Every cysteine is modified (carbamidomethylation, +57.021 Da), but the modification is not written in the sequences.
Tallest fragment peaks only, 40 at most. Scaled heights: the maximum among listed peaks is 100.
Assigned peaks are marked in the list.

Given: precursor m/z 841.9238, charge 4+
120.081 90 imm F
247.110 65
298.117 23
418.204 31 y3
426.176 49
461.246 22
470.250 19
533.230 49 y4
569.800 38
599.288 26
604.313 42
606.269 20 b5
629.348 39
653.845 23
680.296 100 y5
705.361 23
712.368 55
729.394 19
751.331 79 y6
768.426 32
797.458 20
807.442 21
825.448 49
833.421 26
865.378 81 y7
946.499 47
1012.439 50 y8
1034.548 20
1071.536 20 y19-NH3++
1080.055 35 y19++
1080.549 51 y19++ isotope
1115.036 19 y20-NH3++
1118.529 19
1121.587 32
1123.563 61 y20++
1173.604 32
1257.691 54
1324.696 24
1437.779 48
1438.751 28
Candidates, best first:
1) FDLETFGPLVSPPIRPSLSEGLFNAFDENR (confidence 90%)
Molecular formula: C154H230N38O47
Error: -3.4 ppm
Bonds covered: 9 of 29
Species: Homo sapiens
Observed mass: 3363.666 Da
Residues whose order the peaks leave open: F1-T5, F6-V10, P12-L22, E28-R30

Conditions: Sample source (organism): Homo sapiens. The protease here was trypsin. MS/MS fragmentation: HCD.